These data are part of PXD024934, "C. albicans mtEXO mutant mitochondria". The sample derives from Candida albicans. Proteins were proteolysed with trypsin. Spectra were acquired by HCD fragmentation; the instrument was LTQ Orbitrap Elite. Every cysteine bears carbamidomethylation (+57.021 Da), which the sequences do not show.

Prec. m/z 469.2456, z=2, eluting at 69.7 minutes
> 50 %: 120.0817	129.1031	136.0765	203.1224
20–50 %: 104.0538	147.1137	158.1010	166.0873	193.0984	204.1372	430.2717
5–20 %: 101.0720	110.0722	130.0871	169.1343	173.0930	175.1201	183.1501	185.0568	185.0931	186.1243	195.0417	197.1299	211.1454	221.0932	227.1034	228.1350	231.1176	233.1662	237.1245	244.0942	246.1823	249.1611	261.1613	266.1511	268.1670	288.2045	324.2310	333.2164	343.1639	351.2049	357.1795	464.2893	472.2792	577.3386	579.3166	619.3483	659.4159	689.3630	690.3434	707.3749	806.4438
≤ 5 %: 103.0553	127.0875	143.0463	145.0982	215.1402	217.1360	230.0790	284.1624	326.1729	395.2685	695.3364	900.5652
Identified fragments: 147.1137 = y1+, 204.1372 = y2+, 351.2049 = y3+, 464.2893 = y4+, 579.3166 = y5+, 707.3749 = y6+, 806.4438 = y7+, 231.1176 = b2+, 129.1031 = y1-H2O+, 130.0871 = y1-NH3+, 186.1243 = y2-H2O+, 689.3630 = y6-H2O+, 690.3434 = y6-NH3+, 203.1224 = a2+, 343.1639 = internal-VQD, 357.1795 = internal-QDL, 101.0720 = imm(Q), 104.0538 = imm(M), 120.0817 = imm(F)
Ranking:
1. MVQDLFGK | 99%
Modifications: none; Formula: C42H68N10O12S; Monoisotopic mass: 936.4739 Da; Intensity explained: 49%; Backbone bonds with an ion: 7 of 7; Observed mass: 936.477 Da
Apparently also in the isolation window: DNSGKPIIFPSVK, charge 3, m/z 467.93; its peaks: 230.0790 = b2+, 246.1823 = y2+, 333.2164 = y3+, 430.2717 = y4+, 577.3386 = y5+, 900.5652 = y8+